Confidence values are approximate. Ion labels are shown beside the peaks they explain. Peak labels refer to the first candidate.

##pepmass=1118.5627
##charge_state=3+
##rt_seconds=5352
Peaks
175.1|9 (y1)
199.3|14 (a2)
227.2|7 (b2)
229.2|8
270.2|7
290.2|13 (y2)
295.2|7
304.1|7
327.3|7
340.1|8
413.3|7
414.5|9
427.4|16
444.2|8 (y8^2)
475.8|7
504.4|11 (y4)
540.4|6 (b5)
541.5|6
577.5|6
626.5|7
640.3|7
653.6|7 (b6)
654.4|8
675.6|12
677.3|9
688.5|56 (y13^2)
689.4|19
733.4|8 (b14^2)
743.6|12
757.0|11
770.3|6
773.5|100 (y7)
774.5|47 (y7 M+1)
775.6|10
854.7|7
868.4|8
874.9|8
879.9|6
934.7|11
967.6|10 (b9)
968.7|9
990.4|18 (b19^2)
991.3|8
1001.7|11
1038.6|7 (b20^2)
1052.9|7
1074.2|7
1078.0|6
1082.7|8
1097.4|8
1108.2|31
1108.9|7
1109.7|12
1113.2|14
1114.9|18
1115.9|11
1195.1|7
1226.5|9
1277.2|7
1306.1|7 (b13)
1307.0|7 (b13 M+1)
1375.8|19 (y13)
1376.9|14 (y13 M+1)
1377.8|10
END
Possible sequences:
#1 LLIEALKADPAGLC[+57.0215]VGDNQPYDGGLPGDTIDR (firm)
PTMs: carbamidomethylation on C14; Precursor mass error: +1.6 ppm; Bond coverage: 13 of 31; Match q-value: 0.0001; Observed mass: 3352.666 Da; Residues whose order the peaks leave open: I3-A5, K7-D9, P10-L13, V15-Q19, Y21-G24, P26-D28, T29-I30

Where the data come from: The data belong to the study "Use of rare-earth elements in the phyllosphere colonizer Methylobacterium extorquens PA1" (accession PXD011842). The sample was sourced from Methylorubrum extorquens PA1. Conditions of this sample: strain: PA1; material: bacterial cells. The protein sample was treated with trypsin for digestion. How were the spectra acquired? On Orbitrap Fusion, using HCD. MS2 resolution: low (0.5 m/z tolerance).